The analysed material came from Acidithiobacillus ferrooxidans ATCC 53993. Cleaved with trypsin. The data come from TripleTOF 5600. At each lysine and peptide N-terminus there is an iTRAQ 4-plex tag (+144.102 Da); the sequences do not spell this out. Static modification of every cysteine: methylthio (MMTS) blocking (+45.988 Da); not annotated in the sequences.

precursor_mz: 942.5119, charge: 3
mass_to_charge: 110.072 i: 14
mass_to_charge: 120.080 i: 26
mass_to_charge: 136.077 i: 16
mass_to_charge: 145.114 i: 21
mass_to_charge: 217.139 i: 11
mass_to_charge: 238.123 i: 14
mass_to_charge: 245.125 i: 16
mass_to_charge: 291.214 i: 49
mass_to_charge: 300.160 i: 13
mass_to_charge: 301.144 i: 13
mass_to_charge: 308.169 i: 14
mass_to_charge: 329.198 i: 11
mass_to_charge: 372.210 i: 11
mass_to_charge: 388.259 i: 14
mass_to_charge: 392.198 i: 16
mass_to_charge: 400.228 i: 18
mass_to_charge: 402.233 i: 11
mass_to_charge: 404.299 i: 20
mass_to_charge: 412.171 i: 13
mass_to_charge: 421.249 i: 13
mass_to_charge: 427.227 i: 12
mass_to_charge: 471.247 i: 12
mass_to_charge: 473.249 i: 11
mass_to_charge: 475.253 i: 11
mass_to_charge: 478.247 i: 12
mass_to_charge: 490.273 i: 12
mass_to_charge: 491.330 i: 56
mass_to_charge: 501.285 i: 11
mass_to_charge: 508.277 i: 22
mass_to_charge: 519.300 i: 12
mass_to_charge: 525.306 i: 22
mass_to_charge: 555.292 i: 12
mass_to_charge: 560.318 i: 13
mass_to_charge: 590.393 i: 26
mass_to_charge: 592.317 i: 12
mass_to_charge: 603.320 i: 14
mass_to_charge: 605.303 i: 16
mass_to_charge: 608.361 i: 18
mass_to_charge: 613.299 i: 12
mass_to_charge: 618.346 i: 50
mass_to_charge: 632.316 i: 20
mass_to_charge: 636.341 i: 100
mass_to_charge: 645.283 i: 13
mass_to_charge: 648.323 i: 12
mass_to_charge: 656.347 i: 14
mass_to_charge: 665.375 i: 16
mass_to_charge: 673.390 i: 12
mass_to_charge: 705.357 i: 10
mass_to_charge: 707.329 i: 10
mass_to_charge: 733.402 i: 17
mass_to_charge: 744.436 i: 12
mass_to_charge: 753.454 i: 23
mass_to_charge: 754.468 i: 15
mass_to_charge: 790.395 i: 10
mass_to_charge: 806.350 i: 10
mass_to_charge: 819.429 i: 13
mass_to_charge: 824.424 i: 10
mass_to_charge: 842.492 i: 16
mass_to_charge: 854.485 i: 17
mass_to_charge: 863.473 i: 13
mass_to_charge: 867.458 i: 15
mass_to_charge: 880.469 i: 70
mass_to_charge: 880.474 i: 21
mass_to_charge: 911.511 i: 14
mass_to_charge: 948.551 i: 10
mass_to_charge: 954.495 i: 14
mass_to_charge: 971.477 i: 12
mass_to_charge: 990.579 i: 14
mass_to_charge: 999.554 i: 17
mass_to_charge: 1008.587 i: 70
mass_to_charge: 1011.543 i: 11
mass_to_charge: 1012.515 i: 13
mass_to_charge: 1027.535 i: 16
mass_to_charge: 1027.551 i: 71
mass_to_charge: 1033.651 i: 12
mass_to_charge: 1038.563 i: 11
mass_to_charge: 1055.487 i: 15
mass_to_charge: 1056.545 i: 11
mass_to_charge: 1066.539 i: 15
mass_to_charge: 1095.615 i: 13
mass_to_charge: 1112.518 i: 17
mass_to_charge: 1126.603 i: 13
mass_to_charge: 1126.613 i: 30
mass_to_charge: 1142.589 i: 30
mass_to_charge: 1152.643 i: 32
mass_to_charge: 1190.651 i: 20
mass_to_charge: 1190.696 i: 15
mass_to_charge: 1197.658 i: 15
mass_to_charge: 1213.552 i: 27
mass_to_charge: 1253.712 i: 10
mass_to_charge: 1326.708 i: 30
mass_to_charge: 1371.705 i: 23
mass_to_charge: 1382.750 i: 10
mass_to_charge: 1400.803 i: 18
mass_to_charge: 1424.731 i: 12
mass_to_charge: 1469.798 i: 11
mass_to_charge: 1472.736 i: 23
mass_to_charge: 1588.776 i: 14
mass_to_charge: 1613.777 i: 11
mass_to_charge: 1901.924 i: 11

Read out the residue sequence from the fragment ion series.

Neutral mass 2824.514 Da (precursor m/z 942.5119, 3+).

y-ion series, C-terminus onward, starting at 19.018 (water plus a proton):
y1 291.214: +272.196 = K(+144.10)
y2 404.299: +113.085 = L/I
y3 491.330: +87.031 = S
y4 590.393: +99.063 = V
y5 753.454: +163.061 = Y
y? 1008.587: +255.133 = a gap (residues unknown)
y? 1095.615: +87.028 = S
y? 1152.643: +57.028 = G
End of the y ladder to MH+: 1672.88 = a gap (residues unknown)

b fragments, read from the N-terminus, starting with one proton (1.007):
b1 308.169: +307.162 = Y with the terminal +144.10
b2 421.249: +113.080 = L/I
b4 636.341: +215.092 = a gap that could be N + T, or Q + S
b5 733.402: +97.061 = P
b6 880.469: +147.067 = F
b7 1027.535: +147.066 = F
b8 1126.603: +99.068 = V
b9 1197.658: +71.055 = A
b10 1326.708: +129.050 = E

b 1326.708 plus y 1152.643 differs from the neutral mass plus two protons by 347.18 = a gap (residues unknown)

From these steps alone: YL[215.092 Da]PFFVAE[347.18 Da]GS[255.133 Da]YVSLK. Any L could be I.

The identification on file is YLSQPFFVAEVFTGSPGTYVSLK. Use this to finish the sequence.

- SQ: calculated 215.091, observed 215.092
- VFT: calculated 347.185, observed 347.18
- PGT: calculated 255.122, observed 255.133
Total: 2824.493 Da calculated, 2824.514 Da from the precursor.

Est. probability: 0.99
Marked peaks:
636.341	b4
1008.587	y8
880.469	b6
491.330	y3
618.346	b4-H2O
291.214	y1
1152.643	y10
1326.708	b10
590.393	y4
120.080	immonium F
753.454	y5
404.299	y2
733.402	b5
1027.535	b7
392.198	PFF internal
136.077	immonium Y
1197.658	b9
308.169	b1
990.579	y8-H2O
421.249	b2
1095.615	y9
1126.603	b8
490.273	b3-H2O
1038.563	y18-NH3^2
1382.750	y12-H2O